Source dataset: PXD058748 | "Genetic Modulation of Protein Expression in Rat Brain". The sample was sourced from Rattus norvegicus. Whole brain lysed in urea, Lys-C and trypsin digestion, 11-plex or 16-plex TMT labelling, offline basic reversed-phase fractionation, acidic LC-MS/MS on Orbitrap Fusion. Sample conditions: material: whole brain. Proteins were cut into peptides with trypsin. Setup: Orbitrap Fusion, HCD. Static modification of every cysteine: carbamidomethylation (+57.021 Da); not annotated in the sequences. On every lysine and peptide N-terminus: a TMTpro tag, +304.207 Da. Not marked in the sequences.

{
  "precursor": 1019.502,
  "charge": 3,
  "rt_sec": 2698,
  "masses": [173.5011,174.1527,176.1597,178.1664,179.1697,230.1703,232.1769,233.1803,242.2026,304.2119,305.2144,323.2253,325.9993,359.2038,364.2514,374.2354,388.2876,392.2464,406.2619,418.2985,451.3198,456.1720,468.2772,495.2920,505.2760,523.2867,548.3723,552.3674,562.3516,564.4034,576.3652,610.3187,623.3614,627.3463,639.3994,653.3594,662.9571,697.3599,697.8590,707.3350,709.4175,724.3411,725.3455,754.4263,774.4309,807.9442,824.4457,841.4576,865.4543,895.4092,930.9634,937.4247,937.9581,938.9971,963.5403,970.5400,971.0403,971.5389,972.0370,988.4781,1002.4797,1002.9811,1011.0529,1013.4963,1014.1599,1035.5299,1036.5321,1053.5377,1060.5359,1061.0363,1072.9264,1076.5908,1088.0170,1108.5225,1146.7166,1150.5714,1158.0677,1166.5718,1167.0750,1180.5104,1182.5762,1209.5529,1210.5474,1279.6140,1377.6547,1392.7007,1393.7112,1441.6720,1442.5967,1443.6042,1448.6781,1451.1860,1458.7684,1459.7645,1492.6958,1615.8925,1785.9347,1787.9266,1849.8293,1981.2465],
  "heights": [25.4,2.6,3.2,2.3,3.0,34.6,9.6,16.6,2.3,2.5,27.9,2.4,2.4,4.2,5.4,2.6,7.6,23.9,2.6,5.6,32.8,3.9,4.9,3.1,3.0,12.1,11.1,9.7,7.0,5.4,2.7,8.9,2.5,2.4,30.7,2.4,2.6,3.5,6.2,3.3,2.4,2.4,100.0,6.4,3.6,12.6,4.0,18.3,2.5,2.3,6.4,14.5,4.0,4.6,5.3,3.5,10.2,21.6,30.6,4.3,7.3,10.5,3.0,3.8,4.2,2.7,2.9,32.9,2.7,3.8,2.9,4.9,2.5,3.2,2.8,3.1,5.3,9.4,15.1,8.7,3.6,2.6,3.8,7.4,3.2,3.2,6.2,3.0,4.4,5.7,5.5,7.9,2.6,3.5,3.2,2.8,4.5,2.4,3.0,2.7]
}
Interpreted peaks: 305.2144 tag ion, 364.2514 a1, 392.2464 b1, 451.3198 y1, 456.1720 int(DPDQ), 495.2920 a2, 505.2760 b2-H2O, 523.2867 b2, 552.3674 y2, 562.3516 int(KE), 610.3187 b3, 639.3994 y3, 707.3350 b4-H2O, 725.3455 b4, 754.4263 y4, 774.4309 int(DKEP), 807.9442 y9^2, 824.4457 int(FDKE), 841.4576 y5, 865.4543 y10^2, 937.4247 b6, 937.9581 b11^2, 938.9971 y11^2, 1002.4797 b12^2, 1002.9811 b12^2 iso1, 1013.4963 precursor-H2O^3, 1035.5299 y7-H2O, 1036.5321 y7-H2O iso1, 1053.5377 y7, 1060.5359 y13^2, 1061.0363 y13^2 iso1, 1108.5225 b14^2, 1158.0677 y15-NH3^2, 1166.5718 y15^2, 1167.0750 y15^2 iso1, 1180.5104 b8, 1182.5762 y8, 1209.5529 b16^2, 1442.5967 b10, 1443.6042 b10 iso1
Leading candidate: SMSDPDQDFDKEPDSDSTK
Probability: 99%
Could also be: n/a
Molecular formula: C110[13C]21H205N25[15N]6O49S; Calculated mass: 3055.4750 Da; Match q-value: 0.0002; From protein: Serine/threonine-protein kinase MRCK beta (Cdc42bpb, Q7TT49); Position in protein: 1659-1677; Protein's organism: Rattus norvegicus; Observed mass: 3055.484 Da